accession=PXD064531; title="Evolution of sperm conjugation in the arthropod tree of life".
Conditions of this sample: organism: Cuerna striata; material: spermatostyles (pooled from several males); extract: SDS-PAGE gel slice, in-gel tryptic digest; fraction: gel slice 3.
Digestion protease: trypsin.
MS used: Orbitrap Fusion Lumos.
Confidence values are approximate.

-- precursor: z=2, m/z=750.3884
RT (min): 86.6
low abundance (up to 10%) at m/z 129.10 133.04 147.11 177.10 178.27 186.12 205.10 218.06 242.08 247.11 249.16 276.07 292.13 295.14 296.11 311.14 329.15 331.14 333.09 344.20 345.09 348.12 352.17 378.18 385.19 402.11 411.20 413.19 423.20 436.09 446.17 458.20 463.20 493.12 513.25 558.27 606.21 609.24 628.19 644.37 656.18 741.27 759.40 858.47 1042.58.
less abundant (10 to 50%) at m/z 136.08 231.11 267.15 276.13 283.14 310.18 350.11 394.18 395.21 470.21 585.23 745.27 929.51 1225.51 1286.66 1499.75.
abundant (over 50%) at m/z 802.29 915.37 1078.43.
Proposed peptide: NVDELAVDVEQLR
Confidence: probable
Could also be: n/a
PTMs: none
Formula: C63H106N18O24
Calculated monoisotopic mass: 1498.7627 Da
Share of listed intensity explained: 10%
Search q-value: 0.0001
Neutral mass: 1498.762 Da
Residues the ladder does not order: N1-V2, V9-R13
Peak identities:
mz,ion
186.12,a(2)
311.14,b(3)-18
329.15,b(3)
458.20,b(4)
644.37,y(5)
759.40,y(6)
858.47,y(7)
929.51,y(8)
1042.58,y(9)
1286.66,y(11)
Probable co-eluting peptide: AGFFYLGC[+57.0215]DC[+57.0215]YK, charge 2, m/z 750.82; its peaks: y(1) 147.11, b(3) 276.13, y(2) 310.18, b(4) 423.20, y(3) 470.21, y(4) 585.23, y(5) 745.27, y(6) 802.29, y(7) 915.37, y(8) 1078.43, y(9) 1225.51